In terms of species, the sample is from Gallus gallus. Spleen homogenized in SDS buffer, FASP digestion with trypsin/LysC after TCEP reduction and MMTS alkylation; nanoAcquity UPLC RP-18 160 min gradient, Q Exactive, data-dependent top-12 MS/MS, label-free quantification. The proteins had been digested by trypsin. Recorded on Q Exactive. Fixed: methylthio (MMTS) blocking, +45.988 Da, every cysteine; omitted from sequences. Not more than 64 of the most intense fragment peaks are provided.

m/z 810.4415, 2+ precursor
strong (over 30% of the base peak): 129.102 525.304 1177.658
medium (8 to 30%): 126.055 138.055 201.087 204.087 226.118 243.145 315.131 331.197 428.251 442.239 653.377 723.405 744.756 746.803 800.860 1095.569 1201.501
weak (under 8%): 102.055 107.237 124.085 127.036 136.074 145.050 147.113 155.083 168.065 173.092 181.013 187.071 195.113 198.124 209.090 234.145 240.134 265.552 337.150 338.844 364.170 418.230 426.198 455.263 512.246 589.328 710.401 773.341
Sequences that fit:
  AENKPAASKPTPPPSK [firm, 99%]
Mods: none
Elemental formula: C71H118N20O23
Matched intensity: 61%
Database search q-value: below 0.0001
Protein match: Myosin light chain kinase, smooth muscle (Mylk, P11799)
Taxon: Gallus gallus
Measured neutral mass: 1618.868 Da
Order not shown by the fragments: A1-E2, P5-K9, P10-T11
Fragment matches: {"147.113": "y1", "234.145": "y2", "331.197": "y3", "428.251": "y4", "525.304": "y5", "723.405": "y7", "1177.658": "y12", "589.328": "y12^2", "653.377": "y13^2", "710.401": "y14^2", "201.087": "b2", "315.131": "b3", "129.102": "y1-18", "426.198": "b4-17", "173.092": "a2", "195.113": "internal PP", "240.134": "internal PAA", "243.145": "internal NK", "455.263": "internal PAASK", "102.055": "immonium E"}